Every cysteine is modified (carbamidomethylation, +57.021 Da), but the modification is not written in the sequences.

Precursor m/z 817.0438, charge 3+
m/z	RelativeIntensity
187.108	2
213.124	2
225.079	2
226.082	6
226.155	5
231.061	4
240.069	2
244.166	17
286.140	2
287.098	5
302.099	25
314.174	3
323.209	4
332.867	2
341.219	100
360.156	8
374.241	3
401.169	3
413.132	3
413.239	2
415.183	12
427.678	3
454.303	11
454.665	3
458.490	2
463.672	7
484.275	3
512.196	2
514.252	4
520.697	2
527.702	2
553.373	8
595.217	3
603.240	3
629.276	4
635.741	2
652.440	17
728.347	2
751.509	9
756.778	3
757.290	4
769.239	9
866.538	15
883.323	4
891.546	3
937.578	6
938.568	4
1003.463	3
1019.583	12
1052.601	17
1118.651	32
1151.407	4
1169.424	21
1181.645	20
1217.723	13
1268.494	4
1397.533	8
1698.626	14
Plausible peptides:
1. TPDSSPPFASTKNVGMSNEEPEK (about even)
2. TPDSSPPFASTKNVGMSNEEEPK (less likely)
Two adjacent residues could be the other way round.
Interpreted peaks for the first candidate: y3²⁺ at 187.108, a3 at 286.140, b4 at 401.169

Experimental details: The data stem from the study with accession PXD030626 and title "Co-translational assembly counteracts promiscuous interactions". Taxonomy: Saccharomyces cerevisiae. Sample details: material: affinity pull-down eluate. Peptides were produced with trypsin as the protease. Measured on Orbitrap Fusion Lumos. The software merged each recognised isotope cluster into one peak at charge 1.